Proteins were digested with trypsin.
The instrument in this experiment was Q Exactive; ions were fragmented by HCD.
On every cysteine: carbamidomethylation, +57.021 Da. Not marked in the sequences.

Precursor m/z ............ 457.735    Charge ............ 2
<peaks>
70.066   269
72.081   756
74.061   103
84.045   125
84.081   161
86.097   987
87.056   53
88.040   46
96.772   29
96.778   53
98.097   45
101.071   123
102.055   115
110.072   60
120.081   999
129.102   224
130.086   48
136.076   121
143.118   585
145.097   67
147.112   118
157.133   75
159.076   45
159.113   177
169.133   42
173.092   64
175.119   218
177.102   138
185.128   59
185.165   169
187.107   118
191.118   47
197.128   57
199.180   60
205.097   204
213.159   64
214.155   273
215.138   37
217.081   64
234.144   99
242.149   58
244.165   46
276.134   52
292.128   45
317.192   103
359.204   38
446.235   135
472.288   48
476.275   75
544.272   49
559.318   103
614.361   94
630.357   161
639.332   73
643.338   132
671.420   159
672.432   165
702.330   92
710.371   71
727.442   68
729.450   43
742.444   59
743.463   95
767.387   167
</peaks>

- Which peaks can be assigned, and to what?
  {"y1 +K": 147.11, "y2 +S": 234.14, "y4 +LE": 476.28, "y5 +Y": 639.33, "y6 +A": 710.37, "y7 +G": 767.39, "b2 +FG": 205.10, "b3 +A": 276.13, "y1-H2O": 129.10, "y1-NH3": 130.09, "a2": 177.10, "internal-GAY": 292.13, "immonium E-H2O": 84.05, "immonium K-NH3": 84.08, "immonium L/I": 86.10, "immonium E": 102.06, "immonium F": 120.08, "immonium Y": 136.08}

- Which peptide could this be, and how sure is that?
  FGAYLESK
Certainty: secure
Other contenders: none close
Another precursor seems to contribute: KQASEVVALEAAR [z=3] - y1 175.12, y3 317.19, y4 446.24, b5 544.27, y5 559.32, y6 630.36, b6 643.34